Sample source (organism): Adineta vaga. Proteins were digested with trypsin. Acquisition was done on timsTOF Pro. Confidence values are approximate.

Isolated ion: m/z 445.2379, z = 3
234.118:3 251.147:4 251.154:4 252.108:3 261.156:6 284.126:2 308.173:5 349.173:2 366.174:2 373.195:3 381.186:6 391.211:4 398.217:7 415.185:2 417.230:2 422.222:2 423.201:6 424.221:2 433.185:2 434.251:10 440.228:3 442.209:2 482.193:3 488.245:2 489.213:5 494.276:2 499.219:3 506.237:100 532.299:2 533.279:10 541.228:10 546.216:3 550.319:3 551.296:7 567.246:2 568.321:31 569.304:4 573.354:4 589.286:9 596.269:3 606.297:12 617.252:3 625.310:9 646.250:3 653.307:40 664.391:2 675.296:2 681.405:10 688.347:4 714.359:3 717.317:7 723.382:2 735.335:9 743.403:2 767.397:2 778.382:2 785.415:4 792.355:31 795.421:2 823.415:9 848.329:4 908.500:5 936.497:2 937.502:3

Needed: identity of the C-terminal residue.
Lysine, i.e. K.

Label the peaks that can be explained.
261.156 is y2 +NK | 398.217 is y3 +H | 568.321 is y5 +GL | 681.405 is y6 +L | 391.211 is b3 +RFS | 506.237 is b4 +D | 653.307 is b5 +F | 823.415 is b7 +LG | 936.497 is b8 +L | 381.186 is y3-NH3 | 494.276 is y4-NH3 | 551.296 is y5-NH3 | 664.391 is y6-NH3 | 373.195 is b3-H2O | 489.213 is b4-NH3 | 625.310 is a5 | 795.421 is a7 | 908.500 is a8 | 252.108 is HN internal | 308.173 is GLH internal

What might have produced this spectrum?
  RFSDFLGLHNK - almost certain

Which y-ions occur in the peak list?
y2, y3, y5 and y6.

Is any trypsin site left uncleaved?
1 missed: after R1.